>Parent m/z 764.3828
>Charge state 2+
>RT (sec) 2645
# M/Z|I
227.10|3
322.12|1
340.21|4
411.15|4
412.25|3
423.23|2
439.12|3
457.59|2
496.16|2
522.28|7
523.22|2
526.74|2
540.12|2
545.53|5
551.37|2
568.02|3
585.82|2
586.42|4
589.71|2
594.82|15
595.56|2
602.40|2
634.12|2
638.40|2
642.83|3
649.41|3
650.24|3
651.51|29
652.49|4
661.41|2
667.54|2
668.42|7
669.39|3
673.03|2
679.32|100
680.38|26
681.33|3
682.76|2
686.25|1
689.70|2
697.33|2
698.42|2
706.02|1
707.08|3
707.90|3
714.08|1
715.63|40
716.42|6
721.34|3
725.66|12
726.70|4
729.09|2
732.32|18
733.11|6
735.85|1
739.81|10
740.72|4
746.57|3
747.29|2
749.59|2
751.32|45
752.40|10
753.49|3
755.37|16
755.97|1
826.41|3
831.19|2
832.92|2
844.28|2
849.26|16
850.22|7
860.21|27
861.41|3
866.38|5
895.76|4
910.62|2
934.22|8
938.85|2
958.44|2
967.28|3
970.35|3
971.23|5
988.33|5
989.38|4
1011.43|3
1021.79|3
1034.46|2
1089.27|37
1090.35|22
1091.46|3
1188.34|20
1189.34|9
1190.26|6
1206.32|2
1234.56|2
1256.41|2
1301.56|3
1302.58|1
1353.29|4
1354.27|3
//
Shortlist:
* ILIVTQT[Phospho]PPYM[Oxidation]R (high, 99%)
Theoretical neutral mass: 1526.7568 Da
Explained intensity: 65%
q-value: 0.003
Species: Mus musculus
Stretches of unproven order: P8-R12
Matched peaks: 679.32 -> y5, 751.32 -> b7-H3PO4, 715.63 -> prec-H3PO4^2, 1089.27 -> y8, 651.51 -> y10^2 or b6-NH3, 860.21 -> y6, 680.38 -> y5 isotope, 1188.34 -> y9, 849.26 -> b7, 755.37 -> prec-H2O^2, 594.82 -> y9^2, 752.40 -> b7-H3PO4 isotope, 1189.34 -> y9 isotope, 668.42 -> b6, 850.22 -> b7 isotope, 522.28 -> b5-H2O, 971.23 -> y7-NH3, 988.33 -> y7, 340.21 -> b3, 411.15 -> a4, 669.39 -> b6 isotope, 1301.56 -> y10, 439.12 -> b4, 227.10 -> b2, 970.35 -> y7-H2O, 523.22 -> b5-H2O isotope, 1302.58 -> y10 isotope

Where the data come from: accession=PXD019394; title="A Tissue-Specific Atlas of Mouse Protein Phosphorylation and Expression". Sample: Mus musculus. The sample: run type: fraction series; material: testis; extract: phosphopeptides, SCX-IMAC enrichment; fraction: 4. Cleaved with trypsin. Which instrument and fragmentation? LTQ Orbitrap and CID. Expect fragment mass errors of up to 0.5 m/z.